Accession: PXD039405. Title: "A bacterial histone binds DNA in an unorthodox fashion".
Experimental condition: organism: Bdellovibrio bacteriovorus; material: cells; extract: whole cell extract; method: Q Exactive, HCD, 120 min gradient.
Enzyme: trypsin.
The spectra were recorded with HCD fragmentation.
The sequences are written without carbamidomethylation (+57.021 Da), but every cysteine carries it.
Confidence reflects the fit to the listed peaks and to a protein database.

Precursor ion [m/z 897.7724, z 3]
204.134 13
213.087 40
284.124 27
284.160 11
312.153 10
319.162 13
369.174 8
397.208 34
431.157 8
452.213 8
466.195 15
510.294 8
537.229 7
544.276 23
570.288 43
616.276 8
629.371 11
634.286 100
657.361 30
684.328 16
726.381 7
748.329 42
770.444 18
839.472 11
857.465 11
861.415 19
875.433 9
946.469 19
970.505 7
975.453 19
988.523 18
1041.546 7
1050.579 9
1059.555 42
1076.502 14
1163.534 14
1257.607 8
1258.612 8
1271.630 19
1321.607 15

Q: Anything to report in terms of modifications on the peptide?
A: Yes, as follows: oxidation on M23.

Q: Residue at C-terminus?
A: Lysine, i.e. K.

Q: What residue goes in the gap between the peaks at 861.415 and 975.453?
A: The gap is 114.038, which matches asparagine (N), residue mass 114.043.

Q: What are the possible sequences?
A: LPGELFISMAPDVGTSTNLNPAM(+15.99)DGK
How sure: 0.99

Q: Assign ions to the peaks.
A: 204.13 = y2 | 213.09 = int PD | 284.12 = int PGE | 312.15 = int PDV | 319.16 = y3 | 369.17 = int PDVG | 397.21 = b4 | 431.16 = int PAM(+15.99)D | 466.20 = y4 | 510.29 = b5 | 537.23 = y5 | 544.28 = int PGELF | 570.29 = y6-CH4SO | 616.28 = y6-H2O | 634.29 = y6 | 657.36 = b6 | 684.33 = y7-CH4SO | 748.33 = y7 | 770.44 = b7 | 839.47 = b8-H2O | 857.47 = b8 | 861.42 = y8 | 970.51 = b9-H2O | 975.45 = y9 | 988.52 = b9 | 1041.55 = b10-H2O | 1059.56 = b10 | 1076.50 = y10 | 1163.53 = y11 | 1257.61 = y13-CH4SO | 1258.61 = y13-CH4SO isotope | 1271.63 = b12 | 1321.61 = y13